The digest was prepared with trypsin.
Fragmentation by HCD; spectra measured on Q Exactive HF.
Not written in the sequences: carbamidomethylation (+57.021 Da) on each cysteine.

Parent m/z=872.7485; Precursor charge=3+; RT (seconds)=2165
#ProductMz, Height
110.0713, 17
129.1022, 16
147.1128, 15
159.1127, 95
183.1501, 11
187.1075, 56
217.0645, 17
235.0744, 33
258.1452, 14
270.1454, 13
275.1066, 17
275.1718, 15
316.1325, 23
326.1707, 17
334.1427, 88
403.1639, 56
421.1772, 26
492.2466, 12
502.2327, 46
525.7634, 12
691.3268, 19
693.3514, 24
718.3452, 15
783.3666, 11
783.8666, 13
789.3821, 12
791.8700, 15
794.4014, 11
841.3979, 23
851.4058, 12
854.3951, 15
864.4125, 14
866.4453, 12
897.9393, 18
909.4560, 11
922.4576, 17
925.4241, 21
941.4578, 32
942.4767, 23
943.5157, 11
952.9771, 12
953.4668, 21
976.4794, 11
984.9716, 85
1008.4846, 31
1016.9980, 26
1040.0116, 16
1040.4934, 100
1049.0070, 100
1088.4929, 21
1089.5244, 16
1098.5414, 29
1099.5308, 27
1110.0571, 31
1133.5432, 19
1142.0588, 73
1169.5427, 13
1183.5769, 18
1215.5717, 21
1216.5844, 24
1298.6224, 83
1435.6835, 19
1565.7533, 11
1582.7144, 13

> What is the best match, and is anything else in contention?
SVM[Oxidation]SVQSSLVM[Oxidation]HPIYAYGTEEQK (0.99)

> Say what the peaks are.
1040.4934 y18-NH3^2; 1049.0070 y18^2; 159.1127 a2; 334.1427 b3; 984.9716 y17^2; 1298.6224 y11; 1142.0588 y20^2; 403.1639 b4-H2O; 187.1075 b2; 502.2327 b5-H2O; 235.0744 int. M[Oxidation]S; 941.4578 y16^2; 1110.0571 y20-CH4SO^2; 1098.5414 y19^2; 1016.9980 y18-CH4SO^2; 421.1772 b4; 316.1325 b3-H2O; 841.3979 y14^2; 1215.5717 y21^2; 925.4241 y8; 1088.4929 y9; 1435.6835 y12; 1133.5432 y20-NH3^2; 691.3268 y6; 1183.5769 y10-H2O; 897.9393 y15^2; 110.0713 Imm-H; 217.0645 int. M[Oxidation]S-H2O; 129.1022 y1-H2O; 1089.5244 y19-H2O^2; 275.1718 y2; 854.3951 y7; 147.1128 y1; 791.8700 y13^2; 718.3452 y12^2; 258.1452 y2-NH3; 1582.7144 y13; 270.1454 b3-CH4SO; 952.9771 y17-CH4SO^2; 909.4560 y16-CH4SO^2

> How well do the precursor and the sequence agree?
Referenced to the computed m/z of 872.7489, the error is -0.4 ppm.

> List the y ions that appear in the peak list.
y1, y2, y6, y7, y8, y9, y11, y12, y13, y14, y15, y16, y17, y18, y19, y20 and y21.